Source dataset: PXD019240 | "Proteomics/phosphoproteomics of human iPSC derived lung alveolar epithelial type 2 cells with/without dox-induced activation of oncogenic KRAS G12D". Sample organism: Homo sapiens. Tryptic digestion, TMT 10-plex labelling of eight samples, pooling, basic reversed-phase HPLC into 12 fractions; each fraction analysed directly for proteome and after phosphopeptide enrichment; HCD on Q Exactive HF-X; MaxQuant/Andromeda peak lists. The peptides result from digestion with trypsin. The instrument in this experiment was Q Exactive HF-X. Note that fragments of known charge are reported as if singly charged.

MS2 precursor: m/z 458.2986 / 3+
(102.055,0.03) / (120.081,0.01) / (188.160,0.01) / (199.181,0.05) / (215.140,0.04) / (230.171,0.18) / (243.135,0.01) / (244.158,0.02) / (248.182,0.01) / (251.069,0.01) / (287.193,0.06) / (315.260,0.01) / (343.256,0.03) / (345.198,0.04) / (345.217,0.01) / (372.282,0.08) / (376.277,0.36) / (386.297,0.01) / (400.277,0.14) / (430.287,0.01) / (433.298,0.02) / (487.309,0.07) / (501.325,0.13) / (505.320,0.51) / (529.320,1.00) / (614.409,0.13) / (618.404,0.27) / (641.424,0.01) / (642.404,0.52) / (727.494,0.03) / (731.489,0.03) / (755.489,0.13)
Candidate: (tmt)-GIEILLEK(tmt)
Certainty: strong, 90%
Other possibilities: (tmt)-LDALLLEK(tmt) (very weak, 5%)
Elemental formula: C58[13C]8H115N11[15N]2O17
Monoisotopic mass: 1371.8743 Da
Intensity explained: 94%
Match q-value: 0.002
Source protein: Pumilio homolog 3 (PUM3, Q15397)
Residues: 638-645
Taxon: Homo sapiens
Fragment annotation (top candidate):
(102.055,0.03) [imm(E)] / (120.081,0.01) [n/a] / (188.160,0.01) [n/a] / (199.181,0.05) [n/a] / (215.140,0.04) [int IE-28] / (230.171,0.18) [intact tag] / (243.135,0.01) [int IE] / (244.158,0.02) [y2-18^2] / (248.182,0.01) [n/a] / (251.069,0.01) [n/a] / (287.193,0.06) [b1] / (315.260,0.01) [n/a] / (343.256,0.03) [n/a] / (345.198,0.04) [n/a] / (345.217,0.01) [n/a] / (372.282,0.08) [a2] / (376.277,0.36) [y1] / (386.297,0.01) [n/a] / (400.277,0.14) [b2] / (430.287,0.01) [n/a] / (433.298,0.02) [n/a] / (487.309,0.07) [y6^2] / (501.325,0.13) [a3] / (505.320,0.51) [y2] / (529.320,1.00) [b3] / (614.409,0.13) [a4] / (618.404,0.27) [y3] / (641.424,0.01) [n/a] / (642.404,0.52) [b4] / (727.494,0.03) [a5] / (731.489,0.03) [y4] / (755.489,0.13) [b5]